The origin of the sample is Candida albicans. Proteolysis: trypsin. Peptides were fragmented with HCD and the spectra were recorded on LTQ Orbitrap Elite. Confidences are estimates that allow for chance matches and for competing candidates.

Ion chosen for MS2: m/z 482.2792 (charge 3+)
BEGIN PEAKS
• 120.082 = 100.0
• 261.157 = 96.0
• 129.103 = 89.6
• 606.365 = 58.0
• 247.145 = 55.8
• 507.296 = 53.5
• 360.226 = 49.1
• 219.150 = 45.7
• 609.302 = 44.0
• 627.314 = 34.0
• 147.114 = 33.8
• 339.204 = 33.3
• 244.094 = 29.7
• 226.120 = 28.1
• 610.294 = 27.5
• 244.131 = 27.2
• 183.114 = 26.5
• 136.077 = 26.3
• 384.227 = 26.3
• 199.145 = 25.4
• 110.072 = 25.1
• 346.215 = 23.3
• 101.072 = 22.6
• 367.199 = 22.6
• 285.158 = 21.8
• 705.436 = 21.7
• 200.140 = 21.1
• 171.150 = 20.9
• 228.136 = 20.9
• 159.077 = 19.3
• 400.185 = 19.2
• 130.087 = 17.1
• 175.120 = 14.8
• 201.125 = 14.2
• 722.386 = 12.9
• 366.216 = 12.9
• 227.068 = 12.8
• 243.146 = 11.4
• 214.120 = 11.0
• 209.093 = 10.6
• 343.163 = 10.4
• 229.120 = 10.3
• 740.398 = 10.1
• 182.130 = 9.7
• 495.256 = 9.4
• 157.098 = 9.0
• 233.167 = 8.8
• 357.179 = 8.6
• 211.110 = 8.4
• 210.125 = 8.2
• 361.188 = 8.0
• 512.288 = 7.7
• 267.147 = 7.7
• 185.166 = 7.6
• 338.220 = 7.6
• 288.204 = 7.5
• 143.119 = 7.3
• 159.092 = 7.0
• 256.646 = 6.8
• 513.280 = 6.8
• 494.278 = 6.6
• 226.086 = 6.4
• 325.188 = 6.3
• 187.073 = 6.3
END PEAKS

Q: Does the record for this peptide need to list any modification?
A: No, nothing to report.

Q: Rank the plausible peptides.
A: QVGVQDLVVFVNK (prob. 99%)

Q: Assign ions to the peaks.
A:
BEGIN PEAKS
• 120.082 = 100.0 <imm F>
• 261.157 = 96.0 <y2>
• 129.103 = 89.6 <y1-H2O>
• 606.365 = 58.0 <y5>
• 247.145 = 55.8 <VF internal>
• 507.296 = 53.5 <y4>
• 360.226 = 49.1 <y3>
• 219.150 = 45.7 <VF-CO internal>
• 609.302 = 44.0 <b6-H2O>
• 627.314 = 34.0 <b6>
• 147.114 = 33.8 <y1>
• 339.204 = 33.3 <unassigned>
• 244.094 = 29.7 <QD internal>
• 226.120 = 28.1 <unassigned>
• 610.294 = 27.5 <unassigned>
• 244.131 = 27.2 <y2-NH3>
• 183.114 = 26.5 <unassigned>
• 136.077 = 26.3 <unassigned>
• 384.227 = 26.3 <b4>
• 199.145 = 25.4 <VV internal>
• 110.072 = 25.1 <unassigned>
• 346.215 = 23.3 <VVF internal>
• 101.072 = 22.6 <a1>
• 367.199 = 22.6 <b4-NH3>
• 285.158 = 21.8 <b3>
• 705.436 = 21.7 <y6>
• 200.140 = 21.1 <a2>
• 171.150 = 20.9 <VV-CO internal>
• 228.136 = 20.9 <b2>
• 159.077 = 19.3 <unassigned>
• 400.185 = 19.2 <GVQD internal>
• 130.087 = 17.1 <y1-NH3>
• 175.120 = 14.8 <unassigned>
• 201.125 = 14.2 <DL-CO internal>
• 722.386 = 12.9 <b7-H2O>
• 366.216 = 12.9 <b4-H2O>
• 227.068 = 12.8 <unassigned>
• 243.146 = 11.4 <y2-H2O>
• 214.120 = 11.0 <VN internal>
• 209.093 = 10.6 <unassigned>
• 343.163 = 10.4 <VQD internal>
• 229.120 = 10.3 <DL internal>
• 740.398 = 10.1 <b7>
• 182.130 = 9.7 <unassigned>
• 495.256 = 9.4 <b5-NH3>
• 157.098 = 9.0 <VG internal>
• 233.167 = 8.8 <unassigned>
• 357.179 = 8.6 <QDL internal>
• 211.110 = 8.4 <b2-NH3>
• 210.125 = 8.2 <b2-H2O>
• 361.188 = 8.0 <FVN internal>
• 512.288 = 7.7 <b5>
• 267.147 = 7.7 <b3-H2O>
• 185.166 = 7.6 <unassigned>
• 338.220 = 7.6 <unassigned>
• 288.204 = 7.5 <unassigned>
• 143.119 = 7.3 <unassigned>
• 159.092 = 7.0 <unassigned>
• 256.646 = 6.8 <unassigned>
• 513.280 = 6.8 <unassigned>
• 494.278 = 6.6 <b5-H2O>
• 226.086 = 6.4 <unassigned>
• 325.188 = 6.3 <unassigned>
• 187.073 = 6.3 <unassigned>
END PEAKS